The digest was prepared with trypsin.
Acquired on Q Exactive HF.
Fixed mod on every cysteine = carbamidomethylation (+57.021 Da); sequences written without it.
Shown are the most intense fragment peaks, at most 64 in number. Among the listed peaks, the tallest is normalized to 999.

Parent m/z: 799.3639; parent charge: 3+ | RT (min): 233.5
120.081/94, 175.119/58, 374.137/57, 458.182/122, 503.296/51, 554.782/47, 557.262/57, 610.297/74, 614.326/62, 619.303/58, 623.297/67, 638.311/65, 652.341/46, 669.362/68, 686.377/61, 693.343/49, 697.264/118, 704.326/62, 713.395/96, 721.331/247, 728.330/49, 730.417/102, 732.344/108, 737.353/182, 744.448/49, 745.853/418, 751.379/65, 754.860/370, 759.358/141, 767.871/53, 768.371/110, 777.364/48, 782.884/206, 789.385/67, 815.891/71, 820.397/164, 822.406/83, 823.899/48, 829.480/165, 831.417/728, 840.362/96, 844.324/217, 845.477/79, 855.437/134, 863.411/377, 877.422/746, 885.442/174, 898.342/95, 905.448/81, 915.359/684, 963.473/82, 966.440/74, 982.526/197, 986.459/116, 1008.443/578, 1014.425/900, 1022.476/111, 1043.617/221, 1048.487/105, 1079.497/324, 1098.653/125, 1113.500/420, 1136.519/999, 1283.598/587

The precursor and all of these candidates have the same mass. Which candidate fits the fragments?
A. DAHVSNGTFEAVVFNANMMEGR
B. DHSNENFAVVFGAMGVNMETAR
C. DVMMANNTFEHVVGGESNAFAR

B; DHSNENFAVVFGAMGVNMETAR. Per candidate, the matched b and y ions number 1 for A, 14 for B and 1 for C.

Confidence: 0.99
Fragment matches:
| m/z | ion |
|---|---|
| 175.119 | y1 |
| 721.331 | y6 |
| 820.397 | y7 |
| 877.422 | y8 |
| 1079.497 | y10 |
| 1136.519 | y11 |
| 1283.598 | y12 |
| 697.264 | b6 |
| 844.324 | b7 |
| 915.359 | b8 |
| 458.182 | b8^2 |
| 1014.425 | b9 |
| 1113.500 | b10 |
| 557.262 | b10^2 |
| 767.871 | y15-H2O^2 |
| 768.371 | y15-NH3^2 |
| 898.342 | b8-NH3 |
| 120.081 | imm(F) |